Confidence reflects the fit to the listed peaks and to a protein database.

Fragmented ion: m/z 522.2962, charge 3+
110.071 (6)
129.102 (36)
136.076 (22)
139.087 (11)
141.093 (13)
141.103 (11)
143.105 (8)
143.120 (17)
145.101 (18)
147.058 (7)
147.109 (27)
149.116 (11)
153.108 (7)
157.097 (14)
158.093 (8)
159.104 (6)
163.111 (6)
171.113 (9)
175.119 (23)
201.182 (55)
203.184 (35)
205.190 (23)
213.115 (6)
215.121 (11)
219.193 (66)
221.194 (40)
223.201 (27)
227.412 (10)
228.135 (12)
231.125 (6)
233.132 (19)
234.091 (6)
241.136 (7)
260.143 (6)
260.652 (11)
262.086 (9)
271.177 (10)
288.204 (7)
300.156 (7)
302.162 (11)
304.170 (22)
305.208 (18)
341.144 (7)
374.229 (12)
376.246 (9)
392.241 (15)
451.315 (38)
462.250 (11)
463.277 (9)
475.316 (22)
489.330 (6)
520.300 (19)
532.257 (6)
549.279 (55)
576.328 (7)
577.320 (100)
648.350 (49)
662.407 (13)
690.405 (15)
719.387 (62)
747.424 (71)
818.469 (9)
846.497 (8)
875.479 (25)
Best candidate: [iTRAQ8plex]-SAGGIGVAVSC[Propionamide]IR [0.90]
Monoisotopic mass: 1563.8710 Da
Mass error: -2.7 ppm
Matched intensity: 47%
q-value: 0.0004
Observed mass: 1563.867 Da
Stretches of unproven order: none
Labelled peaks:
110.071 (6) (unassigned)
129.102 (36) (int(GV-CO))
136.076 (22) (unassigned)
139.087 (11) (unassigned)
141.093 (13) (unassigned)
141.103 (11) (unassigned)
143.105 (8) (unassigned)
143.120 (17) (unassigned)
145.101 (18) (unassigned)
147.058 (7) (unassigned)
147.109 (27) (unassigned)
149.116 (11) (unassigned)
153.108 (7) (unassigned)
157.097 (14) (int(GV))
158.093 (8) (y1-NH3)
159.104 (6) (unassigned)
163.111 (6) (unassigned)
171.113 (9) (int(GI))
175.119 (23) (y1)
201.182 (55) (unassigned)
203.184 (35) (unassigned)
205.190 (23) (unassigned)
213.115 (6) (unassigned)
215.121 (11) (unassigned)
219.193 (66) (unassigned)
221.194 (40) (unassigned)
223.201 (27) (unassigned)
227.412 (10) (unassigned)
228.135 (12) (int(GGI))
231.125 (6) (unassigned)
233.132 (19) (unassigned)
234.091 (6) (int(SC[Propionamide]-CO))
241.136 (7) (unassigned)
260.143 (6) (unassigned)
260.652 (11) (unassigned)
262.086 (9) (int(SC[Propionamide]))
271.177 (10) (y2-NH3)
288.204 (7) (y2)
300.156 (7) (unassigned)
302.162 (11) (unassigned)
304.170 (22) (unassigned)
305.208 (18) (unassigned)
341.144 (7) (unassigned)
374.229 (12) (unassigned)
376.246 (9) (unassigned)
392.241 (15) (b1)
451.315 (38) (unassigned)
462.250 (11) (y3)
463.277 (9) (b2)
475.316 (22) (unassigned)
489.330 (6) (unassigned)
520.300 (19) (b3)
532.257 (6) (y4-NH3)
549.279 (55) (y4)
576.328 (7) (unassigned)
577.320 (100) (b4)
648.350 (49) (y5)
662.407 (13) (unassigned)
690.405 (15) (b5)
719.387 (62) (y6)
747.424 (71) (b6)
818.469 (9) (y7)
846.497 (8) (b7)
875.479 (25) (y8)

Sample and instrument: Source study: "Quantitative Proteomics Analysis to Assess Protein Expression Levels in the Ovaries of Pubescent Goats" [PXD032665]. Origin (species): Capra hircus. Experimental condition: strain: Anhui white goat; material: ovary; itraq mix: prepubertal and pubertal ovaries. The proteins were cleaved with trypsin. MS used: Q Exactive HF.